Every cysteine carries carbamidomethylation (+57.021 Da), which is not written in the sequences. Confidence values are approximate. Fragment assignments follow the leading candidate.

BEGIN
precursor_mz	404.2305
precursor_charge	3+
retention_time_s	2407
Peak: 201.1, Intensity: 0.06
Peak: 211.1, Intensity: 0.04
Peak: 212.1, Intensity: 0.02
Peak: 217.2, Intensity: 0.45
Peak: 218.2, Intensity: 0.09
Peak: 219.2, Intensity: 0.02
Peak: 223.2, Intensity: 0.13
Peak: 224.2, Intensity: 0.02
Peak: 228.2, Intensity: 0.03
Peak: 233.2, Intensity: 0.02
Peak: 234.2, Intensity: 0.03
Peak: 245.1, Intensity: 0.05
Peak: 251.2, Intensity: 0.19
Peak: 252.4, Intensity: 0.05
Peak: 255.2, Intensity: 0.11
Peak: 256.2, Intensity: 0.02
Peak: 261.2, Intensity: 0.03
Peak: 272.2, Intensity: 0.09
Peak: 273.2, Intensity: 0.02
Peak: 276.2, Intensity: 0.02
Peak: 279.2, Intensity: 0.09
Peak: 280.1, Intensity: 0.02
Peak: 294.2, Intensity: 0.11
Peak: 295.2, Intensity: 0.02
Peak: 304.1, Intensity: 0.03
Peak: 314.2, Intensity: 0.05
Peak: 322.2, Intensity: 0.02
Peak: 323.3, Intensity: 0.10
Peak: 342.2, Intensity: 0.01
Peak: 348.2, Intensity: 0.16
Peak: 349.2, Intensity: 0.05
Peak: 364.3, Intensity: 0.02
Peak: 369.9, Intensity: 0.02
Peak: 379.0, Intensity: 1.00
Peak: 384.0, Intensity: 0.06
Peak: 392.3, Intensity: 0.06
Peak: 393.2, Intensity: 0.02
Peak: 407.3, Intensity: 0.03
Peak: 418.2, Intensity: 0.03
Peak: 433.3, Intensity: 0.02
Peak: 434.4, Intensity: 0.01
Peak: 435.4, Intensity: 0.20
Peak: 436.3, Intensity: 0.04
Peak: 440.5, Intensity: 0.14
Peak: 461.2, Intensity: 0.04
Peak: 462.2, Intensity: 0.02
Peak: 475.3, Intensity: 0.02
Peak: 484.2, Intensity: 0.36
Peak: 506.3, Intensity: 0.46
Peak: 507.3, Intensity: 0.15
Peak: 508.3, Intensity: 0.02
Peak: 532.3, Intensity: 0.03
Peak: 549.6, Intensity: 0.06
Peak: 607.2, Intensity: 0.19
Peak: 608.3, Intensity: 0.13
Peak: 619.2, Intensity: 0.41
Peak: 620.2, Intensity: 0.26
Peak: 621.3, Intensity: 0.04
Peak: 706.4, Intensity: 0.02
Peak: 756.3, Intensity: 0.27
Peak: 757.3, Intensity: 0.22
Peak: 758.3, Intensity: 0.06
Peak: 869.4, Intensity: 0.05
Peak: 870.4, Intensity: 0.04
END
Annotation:
272.2 → y(2)+ +PR
506.3 → y(4)+ +AY
619.2 → y(5)+ +L
756.3 → y(6)+ +H
379.0 → y(6)++
869.4 → y(7)+ +I
484.2 → y(8)++ +P
323.3 → y(8)+++
245.1 → b(2)+ +LM
255.2 → y(2)-NH3+
217.2 → a(2)+
314.2 → a(3)+
435.4 → y(3)+ or y(7)++
507.3 → y(4)+ isotope
Peptide matches: {"LMPIHLAYPR": "firm"}
Explained intensity: 57%
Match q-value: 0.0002
Protein's organism: Bacillus subtilis
Measured neutral mass: 1209.670 Da

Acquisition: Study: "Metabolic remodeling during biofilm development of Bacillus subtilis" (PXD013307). organism=Bacillus subtilis subsp. subtilis NCIB 3610 = ATCC 6051 = DSM 10. Sample details: strain: NCIB 3610; material: pellicle biofilm cells; time: 28 h. Proteins were cut into peptides with trypsin. Fragmented by HCD. The fragment scans are low resolution (about ±0.5 m/z).